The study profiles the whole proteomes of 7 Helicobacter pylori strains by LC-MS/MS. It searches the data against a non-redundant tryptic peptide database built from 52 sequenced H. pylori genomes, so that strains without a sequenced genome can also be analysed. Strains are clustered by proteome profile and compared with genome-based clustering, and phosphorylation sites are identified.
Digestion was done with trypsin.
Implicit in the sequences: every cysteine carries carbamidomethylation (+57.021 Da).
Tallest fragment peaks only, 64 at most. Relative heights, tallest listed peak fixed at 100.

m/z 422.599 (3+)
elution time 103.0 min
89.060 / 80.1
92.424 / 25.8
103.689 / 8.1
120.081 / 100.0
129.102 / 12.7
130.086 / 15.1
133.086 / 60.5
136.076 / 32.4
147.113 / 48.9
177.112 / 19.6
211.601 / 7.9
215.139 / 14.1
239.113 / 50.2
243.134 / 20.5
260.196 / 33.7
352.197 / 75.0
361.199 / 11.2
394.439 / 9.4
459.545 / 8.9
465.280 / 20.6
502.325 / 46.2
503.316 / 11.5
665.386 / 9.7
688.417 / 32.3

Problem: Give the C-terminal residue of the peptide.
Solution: Residue: lysine (K).

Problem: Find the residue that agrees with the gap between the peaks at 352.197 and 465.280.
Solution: Spacing 113.083 -> leucine or isoleucine (L/I), residue mass 113.084.

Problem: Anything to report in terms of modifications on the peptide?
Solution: No, nothing to report.

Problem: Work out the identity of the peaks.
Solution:
y1 147.11
y2 260.20
y4 502.33
y6 688.42
b2 239.11
b3 352.20
b4 465.28
b6 665.39
y1-H2O 129.10
y1-NH3 130.09
int(IE-CO) 215.14
int(IE) 243.13

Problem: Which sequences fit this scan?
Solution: THLILSVIEIK, probability 99%

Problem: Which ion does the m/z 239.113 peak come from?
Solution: At m/z 239.113: b2, corresponding to the first 2 residues (TH), charge 1+.

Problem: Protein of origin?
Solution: Ribosomal RNA small subunit methyltransferase E (rsmE, O25138, Helicobacter pylori), residues 77 to 87.

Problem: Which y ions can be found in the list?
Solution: y1, y2, y4 and y6.